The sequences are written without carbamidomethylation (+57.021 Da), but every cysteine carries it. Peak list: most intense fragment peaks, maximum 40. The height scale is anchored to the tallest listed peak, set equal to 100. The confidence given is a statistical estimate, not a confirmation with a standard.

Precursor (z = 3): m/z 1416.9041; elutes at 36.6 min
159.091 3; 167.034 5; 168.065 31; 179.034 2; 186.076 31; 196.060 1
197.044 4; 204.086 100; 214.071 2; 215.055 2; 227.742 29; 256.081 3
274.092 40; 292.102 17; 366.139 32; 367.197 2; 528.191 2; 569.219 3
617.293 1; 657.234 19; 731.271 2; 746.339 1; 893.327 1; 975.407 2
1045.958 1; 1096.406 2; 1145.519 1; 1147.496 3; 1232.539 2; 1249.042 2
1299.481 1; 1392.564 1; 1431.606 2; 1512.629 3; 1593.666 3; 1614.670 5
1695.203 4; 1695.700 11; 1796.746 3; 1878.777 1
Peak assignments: 159.09 (imm. W), 168.07 (HexNAc-2H2O), 186.08 (HexNAc-H2O), 204.09 (HexNAc), 274.09 (NeuAc-H2O), 292.10 (NeuAc), 366.14 (HexHexNAc), 367.20 (y3), 528.19 (Hex2HexNAc), 617.29 (y5), 657.23 (HexHexNAcNeuAc), 746.34 (y6), 975.41 (y8), 1045.96 (Y0(2+)), 1145.52 (y10), 1147.50 (Y1(2+)), 1232.54 (y11), 1249.04 (Y2(2+)), 1392.56 (y12)
Match: LDWLGN[Glycan:HexNAc6Hex4NeuAc1]CSGLNDESYGYK, 0.90
PTMs: an N-glycan of composition HexNAc6Hex4NeuAc1 on N6
Calculated mass: 4247.6881 Da
Precursor error: +0.6 ppm
Matched intensity: 77%
Backbone bonds with an ion: 7 of 17
Precursor neutral mass: 4247.690 Da
Stretches of unproven order: L1-N6, G9-L10, N11-D12, S14-Y15, G16-K18

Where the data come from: The digesting enzyme was trypsin. Frag. method: HCD.